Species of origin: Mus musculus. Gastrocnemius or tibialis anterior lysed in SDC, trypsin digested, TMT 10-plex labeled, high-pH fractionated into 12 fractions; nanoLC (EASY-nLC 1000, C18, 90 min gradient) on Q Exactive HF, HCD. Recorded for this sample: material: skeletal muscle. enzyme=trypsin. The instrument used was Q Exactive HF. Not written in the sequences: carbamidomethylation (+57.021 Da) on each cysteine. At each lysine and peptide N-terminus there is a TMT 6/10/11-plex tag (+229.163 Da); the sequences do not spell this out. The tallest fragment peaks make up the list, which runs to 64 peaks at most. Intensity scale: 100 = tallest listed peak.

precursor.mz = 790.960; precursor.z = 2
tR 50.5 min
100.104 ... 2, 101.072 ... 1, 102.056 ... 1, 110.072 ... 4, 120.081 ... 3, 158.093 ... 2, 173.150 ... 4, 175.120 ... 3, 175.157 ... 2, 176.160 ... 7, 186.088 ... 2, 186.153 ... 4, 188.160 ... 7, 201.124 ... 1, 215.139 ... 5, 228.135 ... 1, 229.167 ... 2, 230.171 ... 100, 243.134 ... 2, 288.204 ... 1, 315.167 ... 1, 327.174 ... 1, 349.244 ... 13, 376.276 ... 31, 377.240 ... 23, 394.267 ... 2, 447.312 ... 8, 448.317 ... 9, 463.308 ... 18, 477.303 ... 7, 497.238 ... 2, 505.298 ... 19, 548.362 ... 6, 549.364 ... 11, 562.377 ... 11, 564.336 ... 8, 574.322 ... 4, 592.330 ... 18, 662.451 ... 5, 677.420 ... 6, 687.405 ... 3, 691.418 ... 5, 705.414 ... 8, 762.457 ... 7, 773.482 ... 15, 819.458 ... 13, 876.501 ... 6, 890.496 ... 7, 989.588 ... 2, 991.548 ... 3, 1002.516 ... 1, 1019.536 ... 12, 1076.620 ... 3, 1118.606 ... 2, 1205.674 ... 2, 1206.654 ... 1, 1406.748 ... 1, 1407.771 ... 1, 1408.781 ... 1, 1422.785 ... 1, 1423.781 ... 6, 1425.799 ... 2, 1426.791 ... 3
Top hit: FQSLNAEVSK 99%
Mods: only the fixed ones
Elemental formula: C65[13C]8H119N15[15N]2O21
Calculated monoisotopic mass: 1579.8976 Da
Species: Mus musculus
Residues the ladder does not order: none
Ion assignments:
100.104 ... 2 = ?, 101.072 ... 1 = imm. Q, 102.056 ... 1 = imm. E, 110.072 ... 4 = ?, 120.081 ... 3 = imm. F, 158.093 ... 2 = int. NA-28, 173.150 ... 4 = ?, 175.120 ... 3 = ?, 175.157 ... 2 = ?, 176.160 ... 7 = ?, 186.088 ... 2 = int. NA, 186.153 ... 4 = ?, 188.160 ... 7 = ?, 201.124 ... 1 = int. SL, 215.139 ... 5 = ?, 228.135 ... 1 = int. LN, 229.167 ... 2 = ?, 230.171 ... 100 = whole tag, 243.134 ... 2 = ?, 288.204 ... 1 = ?, 315.167 ... 1 = int. SLN, 327.174 ... 1 = ?, 349.244 ... 13 = a1, 376.276 ... 31 = y1, 377.240 ... 23 = b1, 394.267 ... 2 = ?, 447.312 ... 8 = ?, 448.317 ... 9 = ?, 463.308 ... 18 = y2, 477.303 ... 7 = a2, 497.238 ... 2 = ?, 505.298 ... 19 = b2, 548.362 ... 6 = ?, 549.364 ... 11 = ?, 562.377 ... 11 = y3, 564.336 ... 8 = a3, 574.322 ... 4 = b3-18, 592.330 ... 18 = b3, 662.451 ... 5 = ?, 677.420 ... 6 = a4, 687.405 ... 3 = b4-18, 691.418 ... 5 = y4, 705.414 ... 8 = b4, 762.457 ... 7 = y5, 773.482 ... 15 = ?, 819.458 ... 13 = b5, 876.501 ... 6 = y6, 890.496 ... 7 = b6, 989.588 ... 2 = y7, 991.548 ... 3 = a7, 1002.516 ... 1 = b7-17, 1019.536 ... 12 = b7, 1076.620 ... 3 = y8, 1118.606 ... 2 = b8, 1205.674 ... 2 = ?, 1206.654 ... 1 = ?, 1406.748 ... 1 = ?, 1407.771 ... 1 = ?, 1408.781 ... 1 = ?, 1422.785 ... 1 = ?, 1423.781 ... 6 = ?, 1425.799 ... 2 = ?, 1426.791 ... 3 = ?